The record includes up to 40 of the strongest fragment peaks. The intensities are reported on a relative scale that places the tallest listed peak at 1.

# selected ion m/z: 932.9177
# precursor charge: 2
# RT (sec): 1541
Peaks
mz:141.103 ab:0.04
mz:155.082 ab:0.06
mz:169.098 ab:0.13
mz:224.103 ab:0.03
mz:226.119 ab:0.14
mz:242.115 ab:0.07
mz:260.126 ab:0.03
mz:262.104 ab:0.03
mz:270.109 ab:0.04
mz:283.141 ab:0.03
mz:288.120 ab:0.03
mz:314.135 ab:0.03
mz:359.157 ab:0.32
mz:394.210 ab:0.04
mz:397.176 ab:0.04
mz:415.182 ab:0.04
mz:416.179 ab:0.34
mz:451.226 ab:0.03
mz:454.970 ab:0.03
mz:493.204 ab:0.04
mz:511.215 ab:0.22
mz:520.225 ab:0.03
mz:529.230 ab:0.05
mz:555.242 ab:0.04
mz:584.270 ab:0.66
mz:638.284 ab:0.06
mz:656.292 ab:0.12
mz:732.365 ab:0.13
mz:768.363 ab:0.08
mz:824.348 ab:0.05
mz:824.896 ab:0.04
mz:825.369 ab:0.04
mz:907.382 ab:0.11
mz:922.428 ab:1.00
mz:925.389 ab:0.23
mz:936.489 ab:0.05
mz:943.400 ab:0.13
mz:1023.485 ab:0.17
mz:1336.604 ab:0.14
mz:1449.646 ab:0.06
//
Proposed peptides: {"EGTPGSPSETPGPSPAGPAGD": "very high, 99%"}
PTMs: none
Formula: C77H117N21O33
Error: +4.6 ppm
From protein: Opioid growth factor receptor (OGFR, Q9NZT2)
Protein positions: 512-532
Species: Homo sapiens
Assignments: 141.103 is int PA-CO | 155.082 is int PG | 169.098 is int PA | 224.103 is int PGS-H2O | 226.119 is int PAG | 242.115 is int PGS | 260.126 is a3 | 262.104 is y3 | 270.109 is b3-H2O | 283.141 is int GPAG | 288.120 is b3 | 314.135 is int PSE | 359.157 is y4 | 394.210 is int PAGPA | 415.182 is int PSET | 416.179 is y5 | 511.215 is b6-H2O | 529.230 is b6 | 555.242 is int PGSPSE | 584.270 is y7 | 824.348 is b9-H2O | 825.369 is y10 | 922.428 is y11 | 925.389 is b10-H2O | 943.400 is b10 | 1023.485 is y12 | 1336.604 is y15 | 1449.646 is b16

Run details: Sample: Homo sapiens. The method of fragmentation was HCD.